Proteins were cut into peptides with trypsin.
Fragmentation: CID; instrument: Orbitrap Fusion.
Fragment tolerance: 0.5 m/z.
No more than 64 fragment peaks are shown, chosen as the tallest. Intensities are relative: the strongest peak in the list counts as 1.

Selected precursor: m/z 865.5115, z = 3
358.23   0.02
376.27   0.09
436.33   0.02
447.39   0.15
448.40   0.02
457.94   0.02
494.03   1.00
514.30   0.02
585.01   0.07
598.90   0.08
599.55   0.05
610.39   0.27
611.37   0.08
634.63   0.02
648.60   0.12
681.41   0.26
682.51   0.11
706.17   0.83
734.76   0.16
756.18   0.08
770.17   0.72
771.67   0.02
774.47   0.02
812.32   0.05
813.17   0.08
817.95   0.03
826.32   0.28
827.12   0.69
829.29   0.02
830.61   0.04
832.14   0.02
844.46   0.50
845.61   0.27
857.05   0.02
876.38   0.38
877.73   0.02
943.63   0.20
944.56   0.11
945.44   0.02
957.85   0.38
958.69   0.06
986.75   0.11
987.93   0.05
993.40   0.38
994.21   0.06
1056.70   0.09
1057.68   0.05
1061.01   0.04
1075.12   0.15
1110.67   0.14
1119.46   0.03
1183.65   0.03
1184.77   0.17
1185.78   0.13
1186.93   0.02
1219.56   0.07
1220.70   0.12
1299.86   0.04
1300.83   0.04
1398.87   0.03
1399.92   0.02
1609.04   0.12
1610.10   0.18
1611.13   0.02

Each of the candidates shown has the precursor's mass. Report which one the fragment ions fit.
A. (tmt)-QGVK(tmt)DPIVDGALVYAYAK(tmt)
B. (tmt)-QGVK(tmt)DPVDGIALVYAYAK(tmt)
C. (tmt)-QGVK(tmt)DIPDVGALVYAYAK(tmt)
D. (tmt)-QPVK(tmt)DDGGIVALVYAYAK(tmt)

A
b and y ions matched in the spectrum: 27 for A, 21 for B, 24 for C and 17 for D.

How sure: almost certain, 99%
Ion assignments: 494.03: b5 2+; 706.17: b9 2+; 770.17: b11 2+; 844.46: y5; 876.38: b13 2+; 993.40: b15 2+; 957.85: b14 2+; 826.32: b12 2+; 610.39: y3; 845.61: y5 iso1; 681.41: y4; 943.63: y6; 1184.77: y9; 734.76: b10 2+; 447.39: y2; 1185.78: y9 iso1; 648.60: b8 2+; 1609.04: y13; 986.75: b5; 944.56: y6 iso1; 682.51: y4 iso1; 1056.70: y7; 376.27: y1; 611.37: y3 iso1; 598.90: b7 2+; 1057.68: y7 iso1; 987.93: b5 iso1; 1299.86: y10; 1300.83: y10 iso1; 1119.46: y17 2+; 1398.87: y11; 448.40: y2 iso1; 436.33: b4 2+; 1399.92: y11 iso1; 514.30: b3; 358.23: b1